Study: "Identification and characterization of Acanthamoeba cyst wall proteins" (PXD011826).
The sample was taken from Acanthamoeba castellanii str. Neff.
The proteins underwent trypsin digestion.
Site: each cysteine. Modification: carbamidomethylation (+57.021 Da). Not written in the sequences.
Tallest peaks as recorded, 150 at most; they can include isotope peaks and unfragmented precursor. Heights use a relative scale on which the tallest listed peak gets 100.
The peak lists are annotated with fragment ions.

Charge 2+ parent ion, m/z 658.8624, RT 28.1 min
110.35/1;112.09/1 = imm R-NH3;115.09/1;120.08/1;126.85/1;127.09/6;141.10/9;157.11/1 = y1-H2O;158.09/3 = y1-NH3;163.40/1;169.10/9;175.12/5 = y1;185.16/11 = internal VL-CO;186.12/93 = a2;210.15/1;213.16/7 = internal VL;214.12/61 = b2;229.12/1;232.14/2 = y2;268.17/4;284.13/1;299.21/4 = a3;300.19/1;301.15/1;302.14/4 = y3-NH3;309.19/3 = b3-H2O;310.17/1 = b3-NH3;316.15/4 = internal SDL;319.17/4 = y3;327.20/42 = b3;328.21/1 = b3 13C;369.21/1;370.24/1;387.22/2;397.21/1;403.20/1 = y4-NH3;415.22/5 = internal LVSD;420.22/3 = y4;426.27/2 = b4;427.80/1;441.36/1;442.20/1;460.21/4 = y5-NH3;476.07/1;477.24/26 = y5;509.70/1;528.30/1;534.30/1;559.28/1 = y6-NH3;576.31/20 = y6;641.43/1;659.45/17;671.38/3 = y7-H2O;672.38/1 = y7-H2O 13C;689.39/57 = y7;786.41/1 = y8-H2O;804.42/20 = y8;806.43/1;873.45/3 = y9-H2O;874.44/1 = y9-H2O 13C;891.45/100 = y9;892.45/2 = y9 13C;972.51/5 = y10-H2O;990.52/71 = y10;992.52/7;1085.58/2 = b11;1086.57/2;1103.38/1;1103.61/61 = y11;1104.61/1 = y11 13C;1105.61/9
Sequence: NVLVSDLVGTSGR
How sure: near certain, 99%
Other candidates: none
PTMs: none | Chemical formula: C55H97N17O20 | Calculated monoisotopic mass: 1315.7096 Da | Precursor mass error: +0.5 ppm | Intensity explained: 88% | Bond coverage: 11 of 12 | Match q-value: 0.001 | Protein: Uncharacterized protein (ACA1_149440, L8HEE2) | Protein positions: 39-51 | Stretches of unproven order: N1-V2